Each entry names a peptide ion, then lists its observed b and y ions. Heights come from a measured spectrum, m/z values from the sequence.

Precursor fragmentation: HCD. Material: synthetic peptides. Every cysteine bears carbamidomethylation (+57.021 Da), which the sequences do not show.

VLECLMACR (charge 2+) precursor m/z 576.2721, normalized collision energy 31
175.119	24	y1
213.160	92	b2
269.117	1	y4++
325.659	1	y5++
335.150	17	y2
342.202	10	b3
405.675	6	y6++
406.187	46	y3
470.196	1	y7++
526.738	2	y8++
537.227	65	y4
615.317	3	b5
650.311	52	y5
810.342	63	y6
817.395	1	b7
939.385	100	y7
1052.469	15	y8

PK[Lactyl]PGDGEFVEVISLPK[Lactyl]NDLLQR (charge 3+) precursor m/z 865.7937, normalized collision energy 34
175.119	7	y1
298.176	10	b2
303.178	2	y2
377.174	1	b7++
416.262	3	y3
450.709	7	b8++
452.250	1	b4
479.769	1	y7++
500.243	14	b9++
528.296	18	y8++
529.346	12	y4
564.764	5	b10++
567.277	4	b5
584.838	2	y9++
614.298	1	b11++
624.299	1	b6
644.373	2	y5
714.356	1	b13++
753.341	19	b7
758.416	7	y6
900.410	32	b8
958.532	5	y7
999.478	10	b9
1055.584	100	y8
1128.521	30	b10
1168.668	10	y9
1227.589	9	b11
1255.700	25	y10
1340.673	1	b12
1368.785	9	y11
1467.853	2	y12
1596.896	1	y13

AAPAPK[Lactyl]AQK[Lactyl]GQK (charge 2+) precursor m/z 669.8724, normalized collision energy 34
143.081	5	b2
147.113	24	y1
240.134	29	b3
311.171	7	b4
332.193	5	y3
466.264	4	y7++
514.790	100	y8++
532.309	5	y4
550.309	12	y9++
598.835	17	y10++
731.405	27	y6
931.521	10	y7
1028.573	78	y8
1099.611	10	y9
1196.663	7	y10

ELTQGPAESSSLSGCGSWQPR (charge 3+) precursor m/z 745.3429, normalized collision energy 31
175.119	100	y1
243.134	45	b2
272.172	89	y2
337.174	13	y5++
344.182	13	b3
365.685	2	y6++
400.230	36	y3
445.701	10	y7++
472.240	37	b4
474.211	5	y8++
517.727	16	y9++
586.310	15	y4
626.314	24	b6
673.342	32	y5
730.363	95	y6
826.394	15	b8
881.894	1	y17++
890.394	31	y7
913.426	1	b9
947.415	53	y8
1034.447	72	y9
1087.490	5	b11
1200.574	2	b12

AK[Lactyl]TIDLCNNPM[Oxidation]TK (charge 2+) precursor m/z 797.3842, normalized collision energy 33
147.113	12	y1
248.160	10	y2
272.160	100	b2
373.208	70	b3
395.196	7	y3
486.292	2	b4
492.249	81	y4
601.319	6	b5
606.292	11	y5
720.334	20	y6
1102.520	22	b9

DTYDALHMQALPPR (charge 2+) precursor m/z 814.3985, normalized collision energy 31
175.119	41	y1
217.082	15	b2
272.172	13	y2
369.224	100	y3
380.145	3	b3
475.255	16	y8++
482.309	9	y4
495.172	11	b4
531.797	10	y9++
553.346	14	y5
566.209	15	b5
567.316	2	y10++
573.748	1	b10++
624.830	4	y11++
679.293	1	b6
681.404	26	y6
706.361	6	y12++
727.343	6	b13++
756.885	5	y13++
812.445	45	y7
816.352	10	b7
947.393	9	b8
949.504	52	y8
1062.588	14	y9
1075.451	1	b9
1133.625	9	y10
1146.488	11	b10
1248.652	9	y11
1259.573	7	b11
1411.715	5	y12

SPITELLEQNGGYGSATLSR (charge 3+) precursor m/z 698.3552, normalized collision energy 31
175.119	29	y1
185.092	11	b2
262.151	5	y2
298.176	7	b3
346.190	1	y7++
375.235	10	y3
399.224	3	b4
427.722	2	y8++
476.283	16	y4
484.743	39	y10++
528.266	14	b5
547.320	9	y5
634.352	12	y6
641.350	22	b6
691.373	77	y7
854.437	13	y8
883.477	2	b8
911.458	16	y9
968.480	100	y10
1011.536	7	b9

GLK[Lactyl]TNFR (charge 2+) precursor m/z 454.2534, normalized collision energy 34
171.113	11	b2
175.119	29	y1
322.187	14	y2
367.198	1	b6++
369.201	7	y5++
371.229	9	b3
436.230	22	y3
537.278	100	y4
733.388	1	b6
737.394	88	y5

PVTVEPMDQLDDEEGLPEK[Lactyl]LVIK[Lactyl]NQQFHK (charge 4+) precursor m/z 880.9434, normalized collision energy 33
147.113	7	y1
197.128	15	b2
284.172	15	y2
298.176	25	b3
397.245	16	b4
431.240	12	y3
526.287	76	b5
557.804	2	y8++
559.299	6	y4
584.993	10	y13+++
607.338	2	y9++
623.340	10	b6
687.357	7	y5
754.380	11	b7
763.938	7	y11++
801.400	27	y6
828.459	2	y12++
869.407	17	b8
876.986	100	y13++
933.528	7	y14++
962.039	17	y15++
997.466	26	b9
1001.516	53	y7
1026.560	5	y16++
1091.081	3	y17++
1110.550	6	b10
1114.600	57	y8
1148.595	2	y18++
1206.108	5	y19++
1213.669	49	y9
1225.577	4	b11
1326.753	31	y10
1340.604	5	b12
1526.869	10	y11
1655.710	3	b15
1655.911	3	y12
1752.964	27	y13

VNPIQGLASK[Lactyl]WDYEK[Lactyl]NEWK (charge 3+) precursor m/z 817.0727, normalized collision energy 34
147.113	70	y1
214.119	100	b2
311.171	35	b3
333.192	53	y2
462.235	17	y3
576.278	60	y4
609.336	14	b6
722.420	16	b7
776.394	63	y5
793.457	21	b8
905.436	49	y6
1068.500	72	y7
1183.527	87	y8
1369.606	58	y9

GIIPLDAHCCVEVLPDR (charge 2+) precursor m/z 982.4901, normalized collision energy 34
171.113	15	b2
175.119	27	y1
284.197	5	b3
290.146	2	y2
381.250	4	b4
387.199	37	y3
500.283	20	y4
599.351	11	y5
642.795	20	y10++
678.313	15	y11++
680.398	2	b7
728.394	13	y6
735.827	16	y12++
792.369	7	y13++
817.457	3	b8
827.462	8	y7
840.895	100	y14++
897.437	7	y15++
977.487	2	b9
987.493	24	y8
1137.518	2	b10
1147.523	55	y9
1284.582	34	y10
1355.620	28	y11
1365.629	3	b12
1464.697	6	b13
1470.646	23	y12
1577.781	2	b14
1583.730	12	y13
1680.783	59	y14

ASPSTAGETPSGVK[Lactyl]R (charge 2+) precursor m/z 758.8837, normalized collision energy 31
159.076	8	b2
175.119	28	y1
256.129	4	b3
343.161	6	b4
375.235	11	y2
408.732	1	y7++
515.246	5	b6
531.325	5	y4
537.283	5	y10++
587.807	3	y11++
631.323	3	y12++
679.849	93	y13++
701.310	6	b8
715.410	100	y6
723.365	19	y14++
802.358	6	b9
816.457	48	y7
945.500	22	y8
1002.521	93	y9
1073.559	51	y10
1142.532	1	b13
1174.606	29	y11
1261.638	17	y12
1358.691	9	y13